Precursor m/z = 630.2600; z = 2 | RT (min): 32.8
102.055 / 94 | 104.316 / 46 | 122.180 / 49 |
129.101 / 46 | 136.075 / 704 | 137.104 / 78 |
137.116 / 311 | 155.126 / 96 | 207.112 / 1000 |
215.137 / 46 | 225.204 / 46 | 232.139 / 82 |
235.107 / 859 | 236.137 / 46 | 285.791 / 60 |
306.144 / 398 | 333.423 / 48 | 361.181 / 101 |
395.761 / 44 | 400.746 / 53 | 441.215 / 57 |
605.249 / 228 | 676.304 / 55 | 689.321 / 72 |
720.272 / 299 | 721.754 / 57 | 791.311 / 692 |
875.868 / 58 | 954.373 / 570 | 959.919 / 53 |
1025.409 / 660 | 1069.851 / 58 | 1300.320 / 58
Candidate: AYAYADEDEGR, high, 99%
Chemical formula: C53H74N14O22
Precursor error: -3.8 ppm
Backbone bonds with an ion: 7 of 10
Marked peaks: 232.139 y2+, 361.181 y3+, 605.249 y5+, 720.272 y6+, 791.311 y7+, 954.373 y8+, 1025.409 y9+, 235.107 b2+, 306.144 b3+, 207.112 a2+, 102.055 immonium E, 136.075 immonium Y

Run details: The sample analysed here came from Homo sapiens. Digested with trypsin. Peptides were fragmented with HCD.